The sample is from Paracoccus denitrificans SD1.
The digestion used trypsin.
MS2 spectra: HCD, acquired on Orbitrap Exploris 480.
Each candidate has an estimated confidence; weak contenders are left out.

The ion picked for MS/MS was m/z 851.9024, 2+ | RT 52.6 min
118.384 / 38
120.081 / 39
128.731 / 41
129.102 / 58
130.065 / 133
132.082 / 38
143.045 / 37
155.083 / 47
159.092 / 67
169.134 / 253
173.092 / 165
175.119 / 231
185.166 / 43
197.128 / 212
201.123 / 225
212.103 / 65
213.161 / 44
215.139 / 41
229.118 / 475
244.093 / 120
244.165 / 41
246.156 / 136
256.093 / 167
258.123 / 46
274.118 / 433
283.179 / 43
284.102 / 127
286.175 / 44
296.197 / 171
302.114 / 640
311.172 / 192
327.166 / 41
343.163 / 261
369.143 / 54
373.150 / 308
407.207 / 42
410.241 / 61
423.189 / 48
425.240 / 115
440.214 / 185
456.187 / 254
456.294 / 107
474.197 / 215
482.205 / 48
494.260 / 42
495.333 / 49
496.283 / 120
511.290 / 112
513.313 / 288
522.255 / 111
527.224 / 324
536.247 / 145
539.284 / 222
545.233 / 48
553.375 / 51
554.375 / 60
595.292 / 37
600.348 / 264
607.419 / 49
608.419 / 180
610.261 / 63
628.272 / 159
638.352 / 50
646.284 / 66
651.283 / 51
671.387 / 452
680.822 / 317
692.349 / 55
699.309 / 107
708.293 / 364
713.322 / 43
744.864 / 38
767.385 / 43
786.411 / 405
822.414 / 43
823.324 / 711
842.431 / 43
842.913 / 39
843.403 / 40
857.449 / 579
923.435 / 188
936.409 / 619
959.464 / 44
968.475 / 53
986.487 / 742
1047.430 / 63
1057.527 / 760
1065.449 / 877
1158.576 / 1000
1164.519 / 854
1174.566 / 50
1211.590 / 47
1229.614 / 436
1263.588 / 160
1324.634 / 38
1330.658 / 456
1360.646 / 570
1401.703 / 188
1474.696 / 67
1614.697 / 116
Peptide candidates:
#1 DWATATAEADASGPIAR, 0.99
Calculated monoisotopic mass: 1701.7958 Da; Backbone bonds with an ion: 14 of 16; Organism: Paracoccus denitrificans; Precursor neutral mass: 1701.790 Da
Ions assigned:
155.083	internal GP
159.092	immonium W
173.092	internal AT
175.119	y1+
246.156	y2+
258.123	internal WA
274.118	a2+
284.102	b2-H2O+
302.114	b2+
373.150	b3+
456.187	b4-H2O+
456.294	y4+
474.197	b4+
496.283	y5-NH3+
513.313	y5+
527.224	b5-H2O+
545.233	b5+
600.348	y6+
628.272	b6-H2O+
646.284	b6+
671.387	y7+
692.349	y15-H2O++
699.309	b7-H2O+
786.411	y8+
857.449	y9+
968.475	y10-H2O+
986.487	y10+
1057.527	y11+
1158.576	y12+
1211.590	y13-H2O+
1229.614	y13+
1330.658	y14+
1401.703	y15+
Probably co-isolated: VENPVVELDGDEMTR (2+), giving b2+ 229.118, b3+ 343.163, y3+ 407.207, b4+ 440.214, y4+ 536.247, b5+ 539.284, b6+ 638.352, y7+ 823.324, y8+ 936.409, y9+ 1065.449, y10+ 1164.519, y11+ 1263.588, y12+ 1360.646